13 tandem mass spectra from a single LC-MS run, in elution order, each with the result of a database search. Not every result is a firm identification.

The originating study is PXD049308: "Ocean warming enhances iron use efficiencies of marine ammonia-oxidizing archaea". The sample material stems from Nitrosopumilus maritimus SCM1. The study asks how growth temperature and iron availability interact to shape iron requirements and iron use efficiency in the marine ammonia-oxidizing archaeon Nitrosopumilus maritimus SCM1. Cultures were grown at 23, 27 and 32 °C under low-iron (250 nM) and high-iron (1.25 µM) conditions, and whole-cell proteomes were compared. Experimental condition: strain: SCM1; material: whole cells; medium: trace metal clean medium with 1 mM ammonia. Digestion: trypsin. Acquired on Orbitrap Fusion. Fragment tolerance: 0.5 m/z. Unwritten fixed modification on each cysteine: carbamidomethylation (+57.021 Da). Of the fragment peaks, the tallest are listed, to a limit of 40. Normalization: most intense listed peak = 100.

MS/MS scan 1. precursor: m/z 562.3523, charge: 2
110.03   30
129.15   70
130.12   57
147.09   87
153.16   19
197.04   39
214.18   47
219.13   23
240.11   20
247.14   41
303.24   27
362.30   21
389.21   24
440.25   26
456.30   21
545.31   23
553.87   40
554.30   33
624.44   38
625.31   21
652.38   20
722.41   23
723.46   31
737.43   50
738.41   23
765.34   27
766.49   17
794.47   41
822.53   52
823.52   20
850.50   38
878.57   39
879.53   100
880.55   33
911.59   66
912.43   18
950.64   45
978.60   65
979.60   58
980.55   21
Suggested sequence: GRPLVGAAVGVK (high, 90%)
Error: +2.4 ppm | Cleavages seen: 5 of 11 | Residues whose order the peaks leave open: G1-R2, P3-A8
Identified fragments: 147.09 is y1; 303.24 is y3; 214.18 is b2; 722.41 is b8; 878.57 is b10; 129.15 is y1-H2O; 197.04 is b2-NH3

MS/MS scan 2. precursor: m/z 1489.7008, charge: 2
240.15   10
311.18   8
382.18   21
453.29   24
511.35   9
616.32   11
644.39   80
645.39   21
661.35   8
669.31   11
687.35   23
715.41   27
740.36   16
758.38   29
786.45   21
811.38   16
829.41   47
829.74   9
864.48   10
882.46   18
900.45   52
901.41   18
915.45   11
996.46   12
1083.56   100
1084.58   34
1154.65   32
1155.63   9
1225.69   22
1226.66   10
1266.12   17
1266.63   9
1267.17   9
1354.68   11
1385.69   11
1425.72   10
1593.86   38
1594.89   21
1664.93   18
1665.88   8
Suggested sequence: SSSDAPAAAAAPTTDAPAAEAAPAEAAPAAEEK (very high, 99%)
Error: +2.7 ppm | Cleavages seen: 17 of 32 | Residues whose order the peaks leave open: S1-A5, P6-A7, P12-D15, P17-A18, P23-A24, P28-K33
Identified fragments: 644.39 is y6; 715.41 is y7; 786.45 is y8; 915.45 is y9; 1083.56 is y11; 1154.65 is y12; 1225.69 is y13; 1354.68 is y14; 1425.72 is y15; 1593.86 is y17; 1664.93 is y18; 1266.12 is y28 2+; 616.32 is b7; 687.35 is b8; 758.38 is b9; 829.41 is b10; 900.45 is b11; 1385.69 is b16; 669.31 is b8-H2O; 740.36 is b9-H2O; 811.38 is b10-H2O; 882.46 is b11-H2O; 645.39 is y6 isotope; 901.41 is b11 isotope; 1084.58 is y11 isotope; 1155.63 is y12 isotope; 1226.66 is y13 isotope; 1594.89 is y17 isotope; 1665.88 is y18 isotope

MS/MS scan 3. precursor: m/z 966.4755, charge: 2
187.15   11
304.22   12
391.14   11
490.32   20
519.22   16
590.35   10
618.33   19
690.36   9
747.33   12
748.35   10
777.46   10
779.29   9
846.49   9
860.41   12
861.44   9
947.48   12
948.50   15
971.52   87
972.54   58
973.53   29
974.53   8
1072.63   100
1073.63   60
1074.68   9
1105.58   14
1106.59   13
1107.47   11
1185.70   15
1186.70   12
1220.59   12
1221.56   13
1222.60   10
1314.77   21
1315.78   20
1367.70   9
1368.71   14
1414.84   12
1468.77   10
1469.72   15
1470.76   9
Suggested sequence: M(+15.99)QDQVEIPEGVTVTQNK (very high, 99%)
Error: +3.0 ppm | Cleavages seen: 8 of 16 | Residues whose order the peaks leave open: M1-D3, P8-E9, G10-V11, T12-V13, T14-K17
Identified fragments: 490.32 is y4; 690.36 is y6; 846.49 is y8; 1072.63 is y10; 1185.70 is y11; 1314.77 is y12; 391.14 is b3; 519.22 is b4; 618.33 is b5; 747.33 is b6; 860.41 is b7; 590.35 is a5; 861.44 is b7 isotope; 1073.63 is y10 isotope; 1186.70 is y11 isotope; 1315.78 is y12 isotope

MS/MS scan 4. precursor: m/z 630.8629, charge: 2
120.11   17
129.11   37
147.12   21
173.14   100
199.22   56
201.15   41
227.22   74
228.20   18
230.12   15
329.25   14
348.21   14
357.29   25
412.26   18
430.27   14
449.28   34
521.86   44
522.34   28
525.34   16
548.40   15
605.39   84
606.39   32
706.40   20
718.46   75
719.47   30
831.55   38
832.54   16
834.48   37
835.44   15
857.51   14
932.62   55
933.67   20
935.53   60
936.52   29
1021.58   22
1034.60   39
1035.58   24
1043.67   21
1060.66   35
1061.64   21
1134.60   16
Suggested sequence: TVQTLLGVTGSGK (very high, 99%)
Error: +2.2 ppm | Cleavages seen: 9 of 12 | Residues whose order the peaks leave open: T1-V2, G10-G12
Identified fragments: 147.12 is y1; 348.21 is y4; 449.28 is y5; 548.40 is y6; 605.39 is y7; 718.46 is y8; 831.55 is y9; 932.62 is y10; 1060.66 is y11; 201.15 is b2; 329.25 is b3; 430.27 is b4; 129.11 is y1-H2O; 1043.67 is y11-NH3; 412.26 is b4-H2O; 525.34 is b5-H2O; 173.14 is a2; 606.39 is y7 isotope; 719.47 is y8 isotope; 832.54 is y9 isotope; 933.67 is y10 isotope; 1061.64 is y11 isotope

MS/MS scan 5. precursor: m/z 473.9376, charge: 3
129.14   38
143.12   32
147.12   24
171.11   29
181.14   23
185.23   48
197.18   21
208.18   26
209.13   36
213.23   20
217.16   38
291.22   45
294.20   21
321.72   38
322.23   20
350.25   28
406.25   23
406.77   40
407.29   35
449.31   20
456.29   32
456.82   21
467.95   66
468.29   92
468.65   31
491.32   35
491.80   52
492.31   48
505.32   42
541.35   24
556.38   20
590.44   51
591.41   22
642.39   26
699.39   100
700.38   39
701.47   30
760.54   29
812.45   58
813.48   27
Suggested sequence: QPIVAVLGHVDSGK (very high, 99%)
Error: +2.0 ppm | Cleavages seen: 10 of 13 | Residues whose order the peaks leave open: Q1-I3, S12-G13
Identified fragments: 147.12 is y1; 291.22 is y3; 406.25 is y4; 505.32 is y5; 642.39 is y6; 321.72 is y6 2+; 699.39 is y7; 350.25 is y7 2+; 812.45 is y8; 406.77 is y8 2+; 456.29 is y9 2+; 491.80 is y10 2+; 541.35 is y11 2+; 129.14 is y1-H2O; 208.18 is b2-H2O; 590.44 is b6-H2O; 760.54 is b8-H2O; 449.31 is b9-H2O 2+; 556.38 is b11-H2O 2+; 468.29 is precursor-H2O 3+; 700.38 is y7 isotope; 813.48 is y8 isotope

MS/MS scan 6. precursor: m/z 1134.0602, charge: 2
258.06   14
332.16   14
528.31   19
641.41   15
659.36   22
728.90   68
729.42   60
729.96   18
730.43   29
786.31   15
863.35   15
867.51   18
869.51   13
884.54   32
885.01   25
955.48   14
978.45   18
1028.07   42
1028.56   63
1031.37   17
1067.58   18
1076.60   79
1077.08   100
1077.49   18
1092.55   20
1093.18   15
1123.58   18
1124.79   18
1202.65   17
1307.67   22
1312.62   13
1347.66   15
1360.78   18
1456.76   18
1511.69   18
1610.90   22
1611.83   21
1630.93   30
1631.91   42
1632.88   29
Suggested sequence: DPHGHIVQFLYGEDGIDVQK (high, 90%)
Error: +1.8 ppm | Cleavages seen: 9 of 19 | Residues whose order the peaks leave open: H3-I6, G12-D14, G15-K20
Identified fragments: 659.36 is y6; 1123.58 is y10; 1511.69 is y13; 1610.90 is y14; 1028.07 is y18 2+; 1076.60 is y19 2+; 884.54 is b8; 1031.37 is b9; 1307.67 is b11; 258.06 is y2-NH3; 641.41 is y6-H2O; 1067.58 is y19-H2O 2+; 332.16 is b3-H2O; 867.51 is b8-NH3; 1347.66 is b12-NH3; 1611.83 is y14 isotope

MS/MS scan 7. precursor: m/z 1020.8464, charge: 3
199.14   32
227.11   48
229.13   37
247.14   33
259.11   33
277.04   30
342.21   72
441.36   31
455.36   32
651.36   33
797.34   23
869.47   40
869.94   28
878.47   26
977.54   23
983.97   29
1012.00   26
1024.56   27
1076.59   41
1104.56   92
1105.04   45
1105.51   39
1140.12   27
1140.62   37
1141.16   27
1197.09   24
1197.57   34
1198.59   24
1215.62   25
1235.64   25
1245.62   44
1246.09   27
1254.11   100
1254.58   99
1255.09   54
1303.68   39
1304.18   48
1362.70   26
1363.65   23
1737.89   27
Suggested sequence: IDILVNNAGAINDPIHFHEMQNSEIQK (high, 90%)
Error: +1.3 ppm | Cleavages seen: 11 of 26 | Residues whose order the peaks leave open: I1-D2, G9-I11, N12-D13, P14-E19, M20-S23, E24-K27
Identified fragments: 259.11 is y4 2+; 977.54 is y8; 1737.89 is y14; 869.47 is y14 2+; 983.97 is y16 2+; 1104.56 is y19 2+; 1140.12 is y20 2+; 1197.09 is y21 2+; 1254.11 is y22 2+; 1303.68 is y23 2+; 229.13 is b2; 342.21 is b3; 455.36 is b4; 651.36 is b6-NH3

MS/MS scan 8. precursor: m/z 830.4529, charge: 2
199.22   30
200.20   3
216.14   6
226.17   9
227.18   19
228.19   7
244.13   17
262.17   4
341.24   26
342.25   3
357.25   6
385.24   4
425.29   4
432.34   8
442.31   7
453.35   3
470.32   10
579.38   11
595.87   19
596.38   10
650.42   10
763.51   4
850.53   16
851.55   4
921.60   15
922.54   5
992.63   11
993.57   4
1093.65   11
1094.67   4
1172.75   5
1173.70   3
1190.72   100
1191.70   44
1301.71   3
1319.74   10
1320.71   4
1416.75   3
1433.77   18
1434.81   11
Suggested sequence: IINEPTAASLAFGLDK (very high, 99%)
Error: +2.0 ppm | Cleavages seen: 11 of 15 | Residues whose order the peaks leave open: L10-A11, G13-L14, D15-K16
Identified fragments: 262.17 is y2; 432.34 is y4; 579.38 is y5; 763.51 is y7; 850.53 is y8; 921.60 is y9; 992.63 is y10; 1093.65 is y11; 1190.72 is y12; 595.87 is y12 2+; 1319.74 is y13; 1433.77 is y14; 227.18 is b2; 341.24 is b3; 470.32 is b4; 244.13 is y2-H2O; 357.25 is y3-H2O; 1172.75 is y12-H2O; 1301.71 is y13-H2O; 1416.75 is y14-NH3; 453.35 is b4-NH3; 199.22 is a2; 442.31 is a4; 650.42 is y6 or b6-H2O; 851.55 is y8 isotope; 922.54 is y9 isotope; 1094.67 is y11 isotope; 1191.70 is y12 isotope; 1320.71 is y13 isotope; 1434.81 is y14 isotope

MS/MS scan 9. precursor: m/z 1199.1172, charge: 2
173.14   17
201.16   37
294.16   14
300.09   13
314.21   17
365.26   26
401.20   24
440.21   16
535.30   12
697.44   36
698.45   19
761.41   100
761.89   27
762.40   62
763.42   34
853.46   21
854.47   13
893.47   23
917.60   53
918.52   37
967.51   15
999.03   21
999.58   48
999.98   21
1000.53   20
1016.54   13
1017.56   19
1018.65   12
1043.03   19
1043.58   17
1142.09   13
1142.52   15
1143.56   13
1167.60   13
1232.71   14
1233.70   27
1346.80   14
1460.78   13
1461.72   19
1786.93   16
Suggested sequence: TVISPDPNLDLSEVGVPEAVAM(+15.99)K (very high, 99%)
Error: +2.2 ppm | Cleavages seen: 11 of 22 | Residues whose order the peaks leave open: T1-V2, P5-L9, D10-L11, S12-E13, G15-V16, P17-E18, A19-V20, M22-K23
Identified fragments: 294.16 is y2; 365.26 is y3; 535.30 is y5; 761.41 is y7; 917.60 is y9; 1016.54 is y10; 1232.71 is y12; 1460.78 is y14; 999.03 is y19 2+; 201.16 is b2; 314.21 is b3; 401.20 is b4; 173.14 is a2; 918.52 is y9 isotope

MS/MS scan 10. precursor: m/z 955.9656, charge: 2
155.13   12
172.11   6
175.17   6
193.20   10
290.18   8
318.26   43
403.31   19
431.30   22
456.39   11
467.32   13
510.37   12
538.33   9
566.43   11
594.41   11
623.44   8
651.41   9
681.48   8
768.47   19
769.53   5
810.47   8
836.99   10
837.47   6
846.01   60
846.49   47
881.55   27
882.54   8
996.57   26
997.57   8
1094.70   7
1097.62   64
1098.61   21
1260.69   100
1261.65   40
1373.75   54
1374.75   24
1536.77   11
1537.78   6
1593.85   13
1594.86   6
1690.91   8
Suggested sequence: GYPGYLYTDLSTIYER (very high, 99%)
Error: +3.6 ppm | Cleavages seen: 12 of 15 | Residues whose order the peaks leave open: G1-Y2, T12-I13, Y14-E15
Identified fragments: 175.17 is y1; 467.32 is y3; 681.48 is y5; 768.47 is y6; 881.55 is y7; 996.57 is y8; 1097.62 is y9; 1260.69 is y10; 1373.75 is y11; 1536.77 is y12; 1593.85 is y13; 1690.91 is y14; 846.01 is y14 2+; 318.26 is b3; 538.33 is b5; 651.41 is b6; 836.99 is y14-H2O 2+; 193.20 is a2; 290.18 is a3; 510.37 is a5; 623.44 is a6; 769.53 is y6 isotope; 882.54 is y7 isotope; 997.57 is y8 isotope; 1098.61 is y9 isotope; 1261.65 is y10 isotope; 1374.75 is y11 isotope; 1537.78 is y12 isotope; 1594.86 is y13 isotope

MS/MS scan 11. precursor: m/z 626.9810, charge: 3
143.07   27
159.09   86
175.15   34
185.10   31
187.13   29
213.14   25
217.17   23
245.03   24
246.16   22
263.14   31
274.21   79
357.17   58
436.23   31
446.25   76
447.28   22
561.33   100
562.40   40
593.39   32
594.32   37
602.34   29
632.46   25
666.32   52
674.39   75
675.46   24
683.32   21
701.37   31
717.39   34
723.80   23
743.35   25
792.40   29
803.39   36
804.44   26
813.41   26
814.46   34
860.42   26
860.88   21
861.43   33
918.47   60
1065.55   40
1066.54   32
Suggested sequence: ASSPCVVIFDELDSLAR (very high, 99%)
Error: +1.0 ppm | Cleavages seen: 10 of 16 | Residues whose order the peaks leave open: A1-S2, S3-V6, S14-A16
Identified fragments: 175.15 is y1; 446.25 is y4; 561.33 is y5; 674.39 is y6; 803.39 is y7; 918.47 is y8; 1065.55 is y9; 861.43 is y15 2+; 159.09 is b2; 602.34 is b6; 701.37 is b7; 814.46 is b8; 717.39 is b13 2+; 683.32 is b7-H2O; 594.32 is b11-H2O 2+; 246.16 is y2 or b3; 447.28 is y4 isotope; 562.40 is y5 isotope; 675.46 is y6 isotope; 1066.54 is y9 isotope

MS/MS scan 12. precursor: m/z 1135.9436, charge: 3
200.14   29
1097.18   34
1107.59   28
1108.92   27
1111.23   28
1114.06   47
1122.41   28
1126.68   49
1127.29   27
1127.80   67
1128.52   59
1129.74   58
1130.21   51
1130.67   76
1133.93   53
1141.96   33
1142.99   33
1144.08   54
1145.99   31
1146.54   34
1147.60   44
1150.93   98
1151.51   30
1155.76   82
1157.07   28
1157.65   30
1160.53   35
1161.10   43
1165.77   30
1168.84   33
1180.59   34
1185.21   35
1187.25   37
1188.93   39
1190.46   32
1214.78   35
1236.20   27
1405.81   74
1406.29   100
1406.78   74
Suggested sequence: AQVPTVPGSPGLVDTAEEAEKIANEIGYPVLLK (low, 60%)
Identified fragments: 1151.51 is y21 2+; 1405.81 is y27 2+; 200.14 is b2; 1122.41 is b23-H2O 2+; 1130.21 is precursor-H2O 3+

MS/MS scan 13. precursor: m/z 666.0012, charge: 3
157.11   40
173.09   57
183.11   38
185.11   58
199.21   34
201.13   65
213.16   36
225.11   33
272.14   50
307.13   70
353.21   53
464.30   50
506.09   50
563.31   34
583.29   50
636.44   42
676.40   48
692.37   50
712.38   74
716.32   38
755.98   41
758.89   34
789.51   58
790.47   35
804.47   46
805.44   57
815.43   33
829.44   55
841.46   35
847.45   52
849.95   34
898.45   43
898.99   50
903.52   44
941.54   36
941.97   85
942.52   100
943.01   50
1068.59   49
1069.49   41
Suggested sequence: ISAISHGYVGADLEYLCK (very high, 99%)
Error: +2.3 ppm | Cleavages seen: 8 of 17 | Residues whose order the peaks leave open: I4-Y8, G10-L13, Y15-L16, C17-K18
Identified fragments: 307.13 is y2; 583.29 is y4; 712.38 is y5; 1068.59 is y9; 898.45 is y16 2+; 941.97 is y17 2+; 201.13 is b2; 272.14 is b3; 829.44 is b8; 183.11 is b2-H2O; 173.09 is a2; 1069.49 is y9 isotope